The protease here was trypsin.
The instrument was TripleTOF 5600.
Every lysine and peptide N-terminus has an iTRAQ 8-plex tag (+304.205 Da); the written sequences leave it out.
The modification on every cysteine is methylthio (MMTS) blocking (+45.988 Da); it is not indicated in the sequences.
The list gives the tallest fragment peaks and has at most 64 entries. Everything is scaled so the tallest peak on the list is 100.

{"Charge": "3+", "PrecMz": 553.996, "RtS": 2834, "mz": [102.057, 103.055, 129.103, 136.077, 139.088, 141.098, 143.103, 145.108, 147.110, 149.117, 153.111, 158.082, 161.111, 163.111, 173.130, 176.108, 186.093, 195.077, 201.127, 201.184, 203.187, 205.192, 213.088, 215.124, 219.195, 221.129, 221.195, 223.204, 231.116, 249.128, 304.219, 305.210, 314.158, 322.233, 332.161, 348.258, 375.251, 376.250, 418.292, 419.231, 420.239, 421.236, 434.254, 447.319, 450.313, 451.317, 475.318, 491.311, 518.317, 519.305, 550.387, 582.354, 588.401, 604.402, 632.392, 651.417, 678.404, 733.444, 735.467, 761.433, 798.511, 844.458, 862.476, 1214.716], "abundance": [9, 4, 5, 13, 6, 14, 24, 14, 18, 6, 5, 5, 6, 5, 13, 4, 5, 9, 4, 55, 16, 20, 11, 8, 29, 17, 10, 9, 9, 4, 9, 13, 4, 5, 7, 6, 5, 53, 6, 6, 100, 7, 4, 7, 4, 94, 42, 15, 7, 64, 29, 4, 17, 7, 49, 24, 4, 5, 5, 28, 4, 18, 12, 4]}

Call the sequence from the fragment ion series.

The precursor ion at m/z 553.996 carries charge 3+, so its neutral mass is 1658.966 Da.

Start at 19.018 (water plus a proton) and follow the y series from the C-terminus:
y1 451.317: +432.299 = K(+304.21)
y2 550.387: +99.070 = V
y4 798.511: +248.124 = tentatively F + T, order unknown
What is left from the last y ion to MH+: 861.46 = a stretch of undetermined residues

Start at 1.007 (a proton) and follow the b series from the N-terminus:
b1 420.239: +419.232 = D with the terminal +304.21
b2 519.305: +99.066 = V
b3 632.392: +113.087 = L/I
b4 761.433: +129.041 = E
b5 862.476: +101.043 = T

Sequence with mass gaps: DVLET<gap 248.124>VK. I and L are not distinguished.

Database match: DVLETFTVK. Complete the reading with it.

248.124: FT, 248.116 by calculation
Total: 1658.970 Da calculated, 1658.966 Da from the precursor.

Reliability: firm
What each peak is:
305.210: cleaved tag
420.239: b1
451.317: y1
491.311: a2
519.305: b2
550.387: y2
604.402: a3
632.392: b3
761.433: b4
798.511: y4
844.458: b5-H2O
862.476: b5